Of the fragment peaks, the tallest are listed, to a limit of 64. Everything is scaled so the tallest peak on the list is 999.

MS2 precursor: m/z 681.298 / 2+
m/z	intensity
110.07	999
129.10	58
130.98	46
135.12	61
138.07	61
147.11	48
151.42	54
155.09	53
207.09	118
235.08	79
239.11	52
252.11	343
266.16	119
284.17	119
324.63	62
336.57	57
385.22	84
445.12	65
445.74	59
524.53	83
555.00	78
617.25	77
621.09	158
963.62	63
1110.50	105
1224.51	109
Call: [+42.0106]-KLDVY[+79.9663]T[+79.9663]RHK [almost certain, 98%]
Mods: acetylation on the N-terminus, phosphorylation on Y5 and phosphorylation on T6
Elemental formula: C54H90N16O21P2
Monoisotopic mass: 1360.5942 Da
Intensity explained: 47%
Bonds covered: 2 of 8
Order taken from the database: K1-Y5, T6-H8
Identified fragments: [(110.07, "imm. H"), (129.10, "y1-18"), (147.11, "y1"), (266.16, "b2-18 or y2-18"), (284.17, "y2 or b2"), (621.09, "y4")]

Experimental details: Source species: Oryza sativa. Conditions of this sample: strain: Zhonghua 11 (japonica); material: seedlings; extract: anti-FLAG immunoprecipitation, in-gel trypsin digest. MS used: LTQ Orbitrap Velos. Low-resolution MS/MS; allow 0.5 m/z on fragment masses.